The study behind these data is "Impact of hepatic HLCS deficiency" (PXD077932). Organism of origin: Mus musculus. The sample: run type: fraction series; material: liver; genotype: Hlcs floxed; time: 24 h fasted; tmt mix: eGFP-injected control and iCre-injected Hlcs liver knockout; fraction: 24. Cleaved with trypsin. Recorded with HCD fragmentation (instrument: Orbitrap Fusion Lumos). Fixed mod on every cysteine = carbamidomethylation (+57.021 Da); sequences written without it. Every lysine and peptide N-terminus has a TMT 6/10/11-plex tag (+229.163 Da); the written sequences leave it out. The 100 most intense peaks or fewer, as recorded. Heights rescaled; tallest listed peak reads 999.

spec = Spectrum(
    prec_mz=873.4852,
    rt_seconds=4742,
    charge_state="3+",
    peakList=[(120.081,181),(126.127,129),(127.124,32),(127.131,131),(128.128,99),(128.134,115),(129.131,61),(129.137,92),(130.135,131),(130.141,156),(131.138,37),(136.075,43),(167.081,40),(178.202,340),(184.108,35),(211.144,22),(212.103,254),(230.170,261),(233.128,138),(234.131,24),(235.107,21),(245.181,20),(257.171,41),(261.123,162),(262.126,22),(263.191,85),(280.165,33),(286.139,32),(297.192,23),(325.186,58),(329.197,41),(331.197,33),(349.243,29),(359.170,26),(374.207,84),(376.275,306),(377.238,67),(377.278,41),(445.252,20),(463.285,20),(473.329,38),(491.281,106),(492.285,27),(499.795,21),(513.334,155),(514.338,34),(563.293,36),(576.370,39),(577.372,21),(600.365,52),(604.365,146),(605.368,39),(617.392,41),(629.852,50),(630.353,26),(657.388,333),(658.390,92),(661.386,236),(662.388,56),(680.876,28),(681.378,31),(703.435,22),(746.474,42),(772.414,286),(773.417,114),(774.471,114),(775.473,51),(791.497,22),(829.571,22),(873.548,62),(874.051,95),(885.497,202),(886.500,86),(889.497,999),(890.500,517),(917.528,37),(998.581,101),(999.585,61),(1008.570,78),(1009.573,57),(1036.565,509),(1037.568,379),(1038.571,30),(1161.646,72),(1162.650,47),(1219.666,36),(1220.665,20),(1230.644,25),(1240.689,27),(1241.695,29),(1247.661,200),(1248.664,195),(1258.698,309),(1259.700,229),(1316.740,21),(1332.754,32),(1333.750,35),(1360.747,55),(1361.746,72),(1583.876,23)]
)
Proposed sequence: FNLGLDFPNLPYLIDGSHK, 99%
PTMs: only the fixed ones; Molecular formula: C118[13C]8H190N26[15N]2O32; Monoisotopic mass: 2617.4310 Da; Error: +1.1 ppm; Share of listed intensity explained: 89%; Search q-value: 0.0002; Neutral mass: 2617.434 Da; Residues whose order the peaks leave open: P8-N9
Peak annotations:
- imm. F, 120.081
- reporter ion, 126.127
- reporter ion, 127.124
- reporter ion, 127.131
- reporter ion, 128.128
- reporter ion, 128.134
- reporter ion, 129.131
- reporter ion, 129.137
- reporter ion, 130.135
- reporter ion, 130.141
- reporter ion, 131.138
- imm. Y, 136.075
- internal PN-CO, 184.108
- internal LP, 211.144
- internal PN, 212.103
- intact tag, 230.170
- internal PY-CO, 233.128
- internal PY-CO 13C, 234.131
- y2++, 257.171
- internal PY, 261.123
- internal PY 13C, 262.126
- internal GLD, 286.139
- internal PNL, 325.186
- y4++, 329.197
- a1, 349.243
- internal FPN, 359.170
- internal LPY, 374.207
- y1, 376.275
- b1, 377.238
- y1 13C, 377.278
- a2, 463.285
- b2, 491.281
- b2 13C, 492.285
- y7++, 499.795
- y2, 513.334
- y2 13C, 514.338
- a3, 576.370
- a3 13C, 577.372
- y3, 600.365
- b3, 604.365
- b3 13C, 605.368
- y9++, 629.852
- y9++ 13C, 630.353
- y4, 657.388
- y4 13C, 658.390
- b4, 661.386
- b4 13C, 662.388
- a5, 746.474
- y5, 772.414
- y5 13C, 773.417
- b5, 774.471
- b5 13C, 775.473
- y6, 885.497
- y6 13C, 886.500
- b6, 889.497
- b6 13C, 890.500
- y7, 998.581
- y7 13C, 999.585
- a7, 1008.570
- a7 13C, 1009.573
- b7, 1036.565
- b7 13C, 1037.568
- b7 13C2, 1038.571
- y8, 1161.646
- y8 13C, 1162.650
- a9, 1219.666
- a9 13C, 1220.665
- b9-NH3, 1230.644
- y9-H2O, 1240.689
- y9-H2O 13C, 1241.695
- b9, 1247.661
- b9 13C, 1248.664
- y9, 1258.698
- y9 13C, 1259.700
- a10, 1332.754
- a10 13C, 1333.750
- b10, 1360.747
- b10 13C, 1361.746